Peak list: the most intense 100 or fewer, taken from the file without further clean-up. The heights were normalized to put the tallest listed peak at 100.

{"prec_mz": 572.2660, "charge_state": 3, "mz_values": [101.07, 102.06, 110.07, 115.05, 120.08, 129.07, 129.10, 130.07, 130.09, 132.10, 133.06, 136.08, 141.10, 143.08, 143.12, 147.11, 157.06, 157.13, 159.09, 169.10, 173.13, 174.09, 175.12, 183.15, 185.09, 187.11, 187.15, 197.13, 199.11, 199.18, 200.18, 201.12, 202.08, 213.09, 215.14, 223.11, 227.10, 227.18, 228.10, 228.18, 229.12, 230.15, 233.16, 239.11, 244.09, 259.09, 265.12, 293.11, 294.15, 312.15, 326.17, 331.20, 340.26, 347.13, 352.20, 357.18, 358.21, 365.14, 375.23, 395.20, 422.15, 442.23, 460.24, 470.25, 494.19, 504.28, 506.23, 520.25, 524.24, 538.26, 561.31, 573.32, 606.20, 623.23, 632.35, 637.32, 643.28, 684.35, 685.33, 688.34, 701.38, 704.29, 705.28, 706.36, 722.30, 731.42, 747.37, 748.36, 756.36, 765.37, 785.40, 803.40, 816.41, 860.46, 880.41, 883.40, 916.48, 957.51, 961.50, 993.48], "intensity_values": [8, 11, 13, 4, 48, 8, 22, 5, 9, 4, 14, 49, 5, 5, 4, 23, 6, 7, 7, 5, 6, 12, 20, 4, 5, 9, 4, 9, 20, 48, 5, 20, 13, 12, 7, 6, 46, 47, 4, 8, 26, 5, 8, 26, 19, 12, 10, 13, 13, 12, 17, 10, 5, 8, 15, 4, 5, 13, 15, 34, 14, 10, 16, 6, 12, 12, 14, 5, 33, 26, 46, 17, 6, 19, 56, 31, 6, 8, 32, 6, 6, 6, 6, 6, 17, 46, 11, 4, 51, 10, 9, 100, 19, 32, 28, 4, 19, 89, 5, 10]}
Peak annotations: 136.08: immonium Y, 395.20: y3, 524.24: y4, 637.32: y5, 880.41: y7, 147.11: y1, 129.10: y1-H2O, 623.23: b5, 816.41: y7-CH4SO, 573.32: y5-CH4SO, 722.30: b6, 460.24: y4-CH4SO, 422.15: int YEE, 506.23: y4-H2O, 365.14: b3, 202.08: b2, 294.15: y2, 174.09: a2, 494.19: b4, 102.06: immonium E, 747.37: y6-H2O, 765.37: y6, 331.20: y3-CH4SO, 993.48: y8, 130.09: y1-NH3, 101.07: immonium Q, 347.13: b3-H2O, 705.28: b6-NH3, 701.38: y6-CH4SO, 704.29: b6-H2O, 606.20: b5-NH3, 230.15: y2-CH4SO, 357.18: int LDQ, 748.36: y6-NH3
Proposed peptides:
1. NSYEEVLDQLETM(ox)K, confident
Modified residues: oxidation on M13
Chemical formula: C72H115N17O29S
Share of listed intensity explained: 31%
Bond coverage: 12 of 13
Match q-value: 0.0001
Protein: Slow myosin heavy chain 1 isoform X1 (smyhc1, A0ACD6B7H9)
Protein positions: 1488-1501
Species: Danio rerio
Measured neutral mass: 1713.776 Da

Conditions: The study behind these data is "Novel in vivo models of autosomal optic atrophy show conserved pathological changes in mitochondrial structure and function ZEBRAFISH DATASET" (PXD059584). Sample origin: Danio rerio. 25 larval heads lysed in LYSE buffer with beads and sonication; iST kit (PreOmics) digestion; C18 nano-LC (Ultimate 3000 RSLCnano) on Q Exactive, HCD; MaxQuant label-free quantification. Experimental condition: material: larval heads. Proteins were digested with trypsin. The peptides were measured on Q Exactive. These are deconvoluted peaks, so an ion of higher charge, the precursor included, can appear at its 1+ m/z.